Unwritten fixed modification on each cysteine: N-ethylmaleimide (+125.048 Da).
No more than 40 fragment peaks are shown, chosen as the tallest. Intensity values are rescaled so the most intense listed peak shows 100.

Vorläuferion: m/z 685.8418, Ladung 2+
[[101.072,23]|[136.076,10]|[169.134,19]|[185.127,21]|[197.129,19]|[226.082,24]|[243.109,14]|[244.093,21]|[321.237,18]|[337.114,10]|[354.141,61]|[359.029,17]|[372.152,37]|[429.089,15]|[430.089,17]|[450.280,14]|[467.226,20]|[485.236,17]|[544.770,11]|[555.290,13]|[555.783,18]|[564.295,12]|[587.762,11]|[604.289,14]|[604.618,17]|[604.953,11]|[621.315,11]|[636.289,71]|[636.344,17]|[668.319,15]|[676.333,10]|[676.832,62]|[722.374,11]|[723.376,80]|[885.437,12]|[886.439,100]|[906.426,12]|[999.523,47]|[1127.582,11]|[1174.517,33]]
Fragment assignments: y1 at 185.127 | y2 at 321.237 | y3 at 450.280 | y5 at 636.344 | y6 at 723.376 | y7 at 886.439 | y8 at 999.523 | y9 at 1127.582 | y9++ at 564.295 | y10++ at 621.315 | b2 at 244.093 | b3 at 372.152 | b4 at 485.236 | y9-H2O++ at 555.290 | y9-NH3++ at 555.783 | b2-H2O at 226.082 | b3-H2O at 354.141 | b4-H2O at 467.226 | p-H2O++ at 676.832 | internal NQ at 243.109 | imm. Q at 101.072 | imm. Y at 136.076
Top hit: ENQLYSADEK(+8.01)R(+10.01)
Conf.: almost certain
Precursor error: +7.1 ppm; Share of listed intensity explained: 67%; Protein: NF-kappa-B-activating protein (Nkap, Q9VB74); Residues whose order the peaks leave open: A7-D8

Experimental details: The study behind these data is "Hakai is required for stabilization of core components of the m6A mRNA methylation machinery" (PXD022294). The sample was sourced from Drosophila melanogaster. Sample conditions: strain: S2R+; material: cells; silac mix: Hakai knockdown (heavy) vs lacZ control knockdown (light), forward. Digested with trypsin. MS2 spectra: HCD, acquired on Q Exactive Plus.